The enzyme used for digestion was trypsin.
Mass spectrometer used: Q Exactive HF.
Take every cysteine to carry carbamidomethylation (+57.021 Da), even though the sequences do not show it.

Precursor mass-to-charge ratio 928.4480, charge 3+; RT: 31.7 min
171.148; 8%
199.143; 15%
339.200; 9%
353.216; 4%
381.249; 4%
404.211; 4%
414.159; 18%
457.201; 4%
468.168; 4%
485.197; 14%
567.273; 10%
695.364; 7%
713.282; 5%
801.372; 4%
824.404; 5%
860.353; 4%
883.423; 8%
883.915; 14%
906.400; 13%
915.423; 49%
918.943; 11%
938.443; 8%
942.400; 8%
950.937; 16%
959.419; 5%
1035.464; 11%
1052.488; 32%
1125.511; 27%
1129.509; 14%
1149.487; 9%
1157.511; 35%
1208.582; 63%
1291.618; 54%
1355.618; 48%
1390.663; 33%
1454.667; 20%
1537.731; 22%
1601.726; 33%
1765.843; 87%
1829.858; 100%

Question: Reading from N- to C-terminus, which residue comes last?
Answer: Lysine, i.e. K.

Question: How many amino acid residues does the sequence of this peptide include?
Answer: 26 residues.

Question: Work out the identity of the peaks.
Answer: 404.211 = y4+, 567.273 = y5+, 695.364 = y6+, 824.404 = y7+, 938.443 = y8+, 1052.488 = y9+, 1208.582 = y11+, 1355.618 = y12+, 1454.667 = y13+, 1601.726 = y14+, 801.372 = y14++, 1829.858 = y16+, 915.423 = y16++, 950.937 = y17++, 1157.511 = y21++, 199.143 = b2+, 1035.464 = y9-NH3+, 1291.618 = y12-CH4SO+, 1765.843 = y16-CH4SO+, 883.423 = y16-CH4SO++, 906.400 = y16-H2O++, 918.943 = y17-CH4SO++, 1125.511 = y21-CH4SO++, 381.249 = b4-H2O+, 171.148 = a2+, 414.159 = int PSND, 457.201 = int VNNE, 485.197 = int PSNDA

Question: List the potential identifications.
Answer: VVISAPSNDAPMFVM(+15.99)GVNNEKYDAAK
How sure: 0.99

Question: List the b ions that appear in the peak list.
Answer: b2.

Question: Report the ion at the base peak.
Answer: m/z 1829.858 is identified as y16+, representing the last 16 residues (PMFVMGVNNEKYDAAK), charge 1+.

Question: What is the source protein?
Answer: Glyceraldehyde-3-phosphate dehydrogenase (PPAR00522_LOCUS9514, A0A7S0V1G1, Polytomella parva), residues 146 to 171; the same sequence is also encoded elsewhere (other genes: 1).